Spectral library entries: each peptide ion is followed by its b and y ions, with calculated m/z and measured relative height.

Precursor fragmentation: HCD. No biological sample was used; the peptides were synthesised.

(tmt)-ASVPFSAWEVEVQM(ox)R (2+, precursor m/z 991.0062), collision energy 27
487.308 <100> <b3> | 388.239 <24> <b2> | 1494.705 <24> <y12> | 301.207 <17> <b1> | 549.281 <7> <y4> |
889.498 <7> <b7> | 1204.620 <6> <b9> | 175.119 <5> <y1> | 731.429 <5> <b5> | 777.392 <5> <y6> |
747.856 <4> <y12^2> | 818.461 <4> <b6> | 1075.577 <4> <b8> | 1432.731 <4> <b11> | 450.213 <3> <y3> |
678.324 <3> <y5> | 906.435 <3> <y7> | 1092.514 <3> <y8> | 1303.688 <3> <b10> | 797.390 <2> <y13^2> |
1163.551 <2> <y9> | 1250.583 <2> <y10> | 1531.799 <2> <b12> | 1680.805 <2> <y14> | 322.154 <1> <y2> |
584.361 <1> <b4>

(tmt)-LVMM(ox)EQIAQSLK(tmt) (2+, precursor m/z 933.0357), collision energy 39
343.254 <100> <b1> | 442.323 <75> <b2> | 376.276 <65> <y1> | 573.363 <39> <b3> | 576.392 <38> <y3> |
775.488 <37> <y5> | 489.360 <23> <y2> | 704.450 <20> <y4> | 888.572 <12> <y6> | 977.500 <6> <b6> |
1016.630 <6> <y7> | 1145.673 <5> <y8> | 720.399 <4> <b4> | 849.441 <3> <b5> | 1090.584 <2> <b7> |
1161.621 <2> <b8>

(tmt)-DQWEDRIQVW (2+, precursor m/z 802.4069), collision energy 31
650.828 <100> <b8^2> | 701.409 <78> <y5> | 903.405 <76> <b5> | 700.362 <66> <b9^2> | 345.197 <59> <b1> |
788.378 <57> <b4> | 1259.617 <55> <y9> | 816.436 <37> <y6> | 530.256 <32> <b6^2> | 473.256 <25> <b2> |
659.335 <24> <b3> | 1131.558 <24> <y8> | 205.097 <17> <y1> | 945.479 <17> <y7> | 304.166 <12> <y2> |
1300.648 <11> <b8> | 586.799 <9> <b7^2> | 1059.506 <5> <b6>

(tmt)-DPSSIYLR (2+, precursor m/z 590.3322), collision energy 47
345.197 <100> <b1> | 175.119 <67> <y1> | 616.314 <35> <b4> | 835.467 <17> <y7> | 442.250 <14> <b2> |
729.398 <10> <b5> | 529.282 <8> <b3> | 288.203 <7> <y2> | 451.266 <5> <y3> | 564.350 <2> <y4> |
651.382 <2> <y5>

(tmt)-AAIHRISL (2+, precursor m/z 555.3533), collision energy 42
485.328 <100> <b3> | 110.071 <62> <Imm-H> | 372.244 <58> <b2> | 389.748 <42> <b5^2> | 622.387 <28> <b4> |
301.207 <27> <b1> | 625.378 <19> <y5> | 311.697 <18> <b4^2> | 809.499 <17> <y7> | 488.319 <12> <y4> |
219.134 <10> <y2> | 489.806 <9> <b7^2> | 446.290 <8> <b6^2> | 738.462 <8> <y6> | 132.102 <5> <y1>

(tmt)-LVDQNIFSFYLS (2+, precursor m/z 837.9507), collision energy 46
799.451 <100> <b5> | 557.350 <66> <b3> | 685.408 <50> <b4> | 343.254 <37> <b1> | 442.323 <32> <b2> |
912.535 <13> <b6> | 1059.604 <4> <b7> | 219.134 <3> <y2> | 1146.636 <1> <b8>

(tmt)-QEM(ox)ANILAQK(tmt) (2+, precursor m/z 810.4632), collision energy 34
376.276 <100> <y1> | 358.229 <95> <b1> | 575.371 <90> <y3> | 487.271 <82> <b2> | 504.334 <67> <y2> |
688.456 <63> <y4> | 915.582 <17> <y6> | 986.620 <17> <y7> | 819.387 <16> <b5> | 401.273 <15> <y5^2> |
801.540 <15> <y5> | 932.471 <13> <b6> | 634.307 <12> <b3> | 1045.555 <11> <b7> | 705.344 <8> <b4> |
1116.592 <7> <b8> | 1133.655 <4> <y8> | 1244.651 <4> <b9> | 1262.698 <4> <y9>

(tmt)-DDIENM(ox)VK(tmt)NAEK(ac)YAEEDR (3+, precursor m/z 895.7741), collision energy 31
175.119 <100> <y1> | 460.224 <76> <b2> | 290.146 <50> <y2> | 345.197 <40> <b1> | 419.188 <31> <y3> |
1266.560 <28> <y10> | 702.351 <27> <b4> | 812.412 <23> <y11^2> | 710.381 <20> <b8^2> | 867.443 <18> <b11^2> |
573.308 <17> <b3> | 816.394 <16> <b5> | 782.332 <14> <y6> | 1256.102 <14> <b17^2> | 767.403 <13> <b9^2> |
861.947 <13> <y12^2> | 619.268 <10> <y5> | 1034.027 <10> <b13^2> | 1113.549 <10> <y16^2> | 1152.517 <8> <y9> |
802.921 <7> <b10^2> | 1134.067 <7> <b15^2> | 548.231 <6> <y4>

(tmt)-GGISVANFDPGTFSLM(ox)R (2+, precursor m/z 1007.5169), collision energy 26
1090.573 <100> <b9> | 924.461 <97> <y8> | 643.398 <11> <b5> | 457.297 <10> <b3> | 714.435 <8> <b6> |
544.329 <7> <b4> | 175.119 <4> <y1> | 828.478 <4> <b7> | 287.192 <2> <b1> | 344.213 <2> <b2> |
1039.488 <2> <y9> | 1371.636 <2> <y12> | 522.270 <1> <y4>

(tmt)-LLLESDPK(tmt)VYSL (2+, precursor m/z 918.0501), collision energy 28
900.524 <100> <b6> | 935.576 <97> <y6> | 343.254 <32> <b1> | 727.455 <26> <b9^2> | 456.338 <22> <b2> |
808.987 <22> <b10^2> | 569.422 <17> <b3> | 852.503 <16> <b11^2> | 698.465 <14> <b4> | 677.921 <10> <b8^2> |
1137.635 <7> <y8> | 1266.678 <6> <y9> | 1379.762 <6> <y10> | 1492.846 <6> <y11> | 785.497 <4> <b5> |
1050.603 <4> <y7> | 838.524 <2> <y5> | 382.197 <1> <y3>